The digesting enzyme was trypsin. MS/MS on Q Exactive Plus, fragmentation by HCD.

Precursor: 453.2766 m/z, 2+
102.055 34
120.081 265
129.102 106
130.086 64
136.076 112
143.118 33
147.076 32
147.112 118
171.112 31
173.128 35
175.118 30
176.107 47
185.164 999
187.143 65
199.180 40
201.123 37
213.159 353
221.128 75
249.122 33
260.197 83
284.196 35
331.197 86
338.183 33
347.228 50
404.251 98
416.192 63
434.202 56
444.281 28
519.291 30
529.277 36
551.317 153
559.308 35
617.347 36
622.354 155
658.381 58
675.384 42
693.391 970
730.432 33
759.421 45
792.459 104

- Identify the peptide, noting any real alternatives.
  LVAAFGSIK - confident

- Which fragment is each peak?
  147.112 [y1]; 260.197 [y2]; 347.228 [y3]; 404.251 [y4]; 551.317 [y5]; 622.354 [y6]; 693.391 [y7]; 792.459 [y8]; 213.159 [b2]; 284.196 [b3]; 129.102 [y1-H2O]; 130.086 [y1-NH3]; 675.384 [y7-H2O]; 185.164 [a2]; 143.118 [internal VA-CO]; 171.112 [internal VA]; 173.128 [internal SI-CO]; 201.123 [internal SI]; 120.081 [imm F]

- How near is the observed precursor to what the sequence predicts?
  The error is +0.5 ppm, given a calculated m/z of 453.2764.

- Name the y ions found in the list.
  y1, y2, y3, y4, y5, y6, y7 and y8.

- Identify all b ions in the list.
  b2 and b3.

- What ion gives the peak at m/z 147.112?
  The annotation at m/z 147.112 is y1, which stands for the last residue (K), charge 1+.